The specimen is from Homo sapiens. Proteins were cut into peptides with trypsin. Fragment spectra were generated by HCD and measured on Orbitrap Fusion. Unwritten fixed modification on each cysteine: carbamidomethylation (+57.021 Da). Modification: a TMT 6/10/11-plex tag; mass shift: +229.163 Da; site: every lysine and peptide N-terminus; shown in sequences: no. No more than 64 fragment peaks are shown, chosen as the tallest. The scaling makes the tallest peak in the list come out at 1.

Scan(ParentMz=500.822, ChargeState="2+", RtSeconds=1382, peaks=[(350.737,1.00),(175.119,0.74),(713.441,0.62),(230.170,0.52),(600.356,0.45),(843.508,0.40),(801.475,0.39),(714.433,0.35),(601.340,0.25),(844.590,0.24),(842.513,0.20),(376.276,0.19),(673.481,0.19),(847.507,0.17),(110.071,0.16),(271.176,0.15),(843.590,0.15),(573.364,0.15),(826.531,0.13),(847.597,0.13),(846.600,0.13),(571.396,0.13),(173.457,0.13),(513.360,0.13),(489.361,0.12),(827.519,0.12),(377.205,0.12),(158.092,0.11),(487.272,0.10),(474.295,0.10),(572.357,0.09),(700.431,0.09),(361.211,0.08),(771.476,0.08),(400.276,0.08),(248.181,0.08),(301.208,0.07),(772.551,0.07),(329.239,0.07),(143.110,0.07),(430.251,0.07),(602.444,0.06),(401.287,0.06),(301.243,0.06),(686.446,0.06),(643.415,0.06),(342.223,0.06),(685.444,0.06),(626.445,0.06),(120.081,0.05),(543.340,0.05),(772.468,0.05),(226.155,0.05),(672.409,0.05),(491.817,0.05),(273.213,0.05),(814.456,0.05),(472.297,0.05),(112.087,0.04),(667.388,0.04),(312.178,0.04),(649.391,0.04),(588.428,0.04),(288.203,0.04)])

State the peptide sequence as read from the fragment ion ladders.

Charge 2+ and m/z 500.822 put the neutral mass of the precursor at 999.629 Da.

y ladder (C-terminus first), start = water + proton (19.018):
y1 175.119: +156.101 = R
y2 288.203: +113.084 = L/I
y3 401.287: +113.084 = L/I
y5 571.396: +170.109 = a gap that may be A + V, or G + L/I (this step gives no order)
y6 700.431: +129.035 = E
Gap from the last y ion to MH+: 300.21 = A with the terminal +229.16

b series read N-terminus first; origin at a proton (1.007):
b1 301.208: +300.201 = A with the terminal +229.16
b2 430.251: +129.043 = E
b3 487.272: +57.021 = G
b4 600.356: +113.084 = L/I
b5 713.441: +113.085 = L/I
b6 826.531: +113.090 = L/I
The whole peptide (MH+ - H2O) lies 156.10 above the last b ion, matching R

Matched to AEGLLLR, 999.628 Da calc. The steps do not tell L from I, so the letters chosen there are not shown by the ladders.

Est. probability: 0.95
Fragment matches:
112.087: R-17 immonium
158.092: y(1)-17
175.119: y(1)
230.170: cleaved tag
271.176: y(2)-17
273.213: a(1)
288.203: y(2)
301.208: b(1)
401.287: y(3)
430.251: b(2)
487.272: b(3)
491.817: precursor-18^2
571.396: y(5)
600.356: b(4)
685.444: a(5)
700.431: y(6)
713.441: b(5)
826.531: b(6)